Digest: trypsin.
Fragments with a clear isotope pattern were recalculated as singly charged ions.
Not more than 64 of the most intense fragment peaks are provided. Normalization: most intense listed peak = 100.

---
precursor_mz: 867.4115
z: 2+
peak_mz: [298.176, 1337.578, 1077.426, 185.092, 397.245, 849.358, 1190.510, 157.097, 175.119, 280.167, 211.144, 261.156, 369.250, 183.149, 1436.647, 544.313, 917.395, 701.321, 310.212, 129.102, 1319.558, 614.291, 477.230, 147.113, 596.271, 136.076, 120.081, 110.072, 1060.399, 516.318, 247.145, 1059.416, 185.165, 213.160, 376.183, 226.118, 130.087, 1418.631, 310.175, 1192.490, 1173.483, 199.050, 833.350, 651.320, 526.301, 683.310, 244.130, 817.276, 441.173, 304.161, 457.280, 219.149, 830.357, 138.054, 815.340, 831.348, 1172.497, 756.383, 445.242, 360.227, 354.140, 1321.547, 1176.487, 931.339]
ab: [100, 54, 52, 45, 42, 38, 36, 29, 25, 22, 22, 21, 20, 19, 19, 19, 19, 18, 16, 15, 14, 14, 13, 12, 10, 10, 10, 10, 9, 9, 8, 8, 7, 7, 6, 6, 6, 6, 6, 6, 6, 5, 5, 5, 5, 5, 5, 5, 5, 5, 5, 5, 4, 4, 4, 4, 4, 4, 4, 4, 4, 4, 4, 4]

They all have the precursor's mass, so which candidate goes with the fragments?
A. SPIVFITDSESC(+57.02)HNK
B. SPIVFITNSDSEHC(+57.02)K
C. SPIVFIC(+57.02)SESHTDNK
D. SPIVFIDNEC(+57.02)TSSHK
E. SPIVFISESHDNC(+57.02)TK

The answer is C. The number of matched b and y ions is 10 for A, 9 for B, 16 for C, 9 for D and 9 for E.

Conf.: almost certain, 99%
Annotated peaks: y1 = 147.113, y2 = 261.156, y3 = 376.183, y4 = 477.230, y5 = 614.291, y6 = 701.321, y7 = 830.357, y8 = 917.395, y9 = 1077.426, y10 = 1190.510, y11 = 1337.578, y12 = 1436.647, b2 = 185.092, b3 = 298.176, b4 = 397.245, b5 = 544.313, y1-H2O = 129.102, y1-NH3 = 130.087, y2-NH3 = 244.130, y6-H2O = 683.310, y9-H2O = 1059.416, y9-NH3 = 1060.399, y10-H2O = 1172.497, y10-NH3 = 1173.483, y11-H2O = 1319.558, y12-H2O = 1418.631, b3-H2O = 280.167, b5-H2O = 526.301, a2 = 157.097, a4 = 369.250, a5 = 516.318, internal PI-CO = 183.149, internal IV-CO = 185.165, internal PI = 211.144, internal IV = 213.160, internal VF-CO = 219.149, internal VF = 247.145, internal PIV = 310.212, internal ESH = 354.140, internal IVF = 360.227, internal SESH = 441.173, internal PIVF = 457.280, imm H = 110.072, imm F = 120.081